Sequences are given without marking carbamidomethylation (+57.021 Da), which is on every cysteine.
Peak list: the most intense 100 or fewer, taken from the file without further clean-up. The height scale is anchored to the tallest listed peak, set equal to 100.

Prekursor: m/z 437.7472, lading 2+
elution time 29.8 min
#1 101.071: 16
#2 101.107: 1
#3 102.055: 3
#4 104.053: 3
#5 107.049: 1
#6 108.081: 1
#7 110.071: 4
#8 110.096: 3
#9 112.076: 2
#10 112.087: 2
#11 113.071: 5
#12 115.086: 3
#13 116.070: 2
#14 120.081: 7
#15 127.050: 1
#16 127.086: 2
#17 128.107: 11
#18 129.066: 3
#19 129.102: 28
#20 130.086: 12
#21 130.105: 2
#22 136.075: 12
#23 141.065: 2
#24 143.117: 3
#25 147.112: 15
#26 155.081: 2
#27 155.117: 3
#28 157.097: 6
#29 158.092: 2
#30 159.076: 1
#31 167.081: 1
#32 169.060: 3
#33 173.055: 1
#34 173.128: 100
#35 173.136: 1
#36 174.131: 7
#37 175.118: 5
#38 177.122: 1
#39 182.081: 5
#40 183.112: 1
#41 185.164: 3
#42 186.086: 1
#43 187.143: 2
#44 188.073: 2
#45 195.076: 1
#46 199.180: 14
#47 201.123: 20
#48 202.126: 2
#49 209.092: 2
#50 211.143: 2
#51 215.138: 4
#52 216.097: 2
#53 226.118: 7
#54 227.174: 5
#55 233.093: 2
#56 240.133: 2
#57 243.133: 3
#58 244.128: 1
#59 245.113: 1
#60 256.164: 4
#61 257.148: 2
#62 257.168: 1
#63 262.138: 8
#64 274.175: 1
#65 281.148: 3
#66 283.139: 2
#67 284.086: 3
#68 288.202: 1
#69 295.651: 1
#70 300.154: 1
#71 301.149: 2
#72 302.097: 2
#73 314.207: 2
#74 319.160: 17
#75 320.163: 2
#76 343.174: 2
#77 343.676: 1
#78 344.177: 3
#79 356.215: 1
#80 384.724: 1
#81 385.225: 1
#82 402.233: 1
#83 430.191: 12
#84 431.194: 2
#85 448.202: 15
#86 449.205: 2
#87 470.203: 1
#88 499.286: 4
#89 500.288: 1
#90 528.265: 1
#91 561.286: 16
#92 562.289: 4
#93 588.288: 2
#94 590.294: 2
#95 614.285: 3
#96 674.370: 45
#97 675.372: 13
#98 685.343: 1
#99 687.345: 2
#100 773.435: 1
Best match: TVIIEGDK
Confidence: firm
Formula: C38H67N9O14 | Monoisotopic mass: 873.4807 Da | Precursor error: -1.0 ppm | Share of listed intensity explained: 67% | Cleavages seen: 7 of 7 | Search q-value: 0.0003 | From protein: Bm5133 (Bm5133, A0A0H5S8Q3) | Taxon: Brugia malayi | Measured neutral mass: 873.480 Da
Explained peaks:
  101.107 K immonium
  102.055 E immonium
  129.102 y1-H2O
  130.086 y1-NH3
  130.105 y1-H2O isotope
  147.112 y1
  173.055 GD internal
  173.128 a2
  174.131 a2 isotope
  183.112 b2-H2O
  199.180 II-CO internal
  201.123 b2
  202.126 b2 isotope
  215.138 IE-CO internal
  227.174 II internal
  243.133 IE internal
  244.128 y2-H2O
  245.113 y2-NH3
  262.138 y2
  281.148 y5++
  284.086 EGD-H2O internal
  300.154 IEG internal
  301.149 y3-H2O
  302.097 EGD internal
  314.207 b3
  319.160 y3
  320.163 y3 isotope
  356.215 IIE internal
  430.191 y4-H2O
  431.194 y4-H2O isotope
  448.202 y4
  449.205 y4 isotope
  561.286 y5
  562.289 y5 isotope
  674.370 y6
  675.372 y6 isotope
  773.435 y7

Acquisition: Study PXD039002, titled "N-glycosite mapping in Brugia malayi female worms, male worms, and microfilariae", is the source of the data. Sample: Brugia malayi. The sample: material: microfilariae; time: microfilariae; treatment: PNGase F deglycosylation in 18O water; extract: total tryptic peptides (no enrichment). Digestion enzyme: trypsin. The fragmentation method was HCD, and the measurements were made on Q Exactive.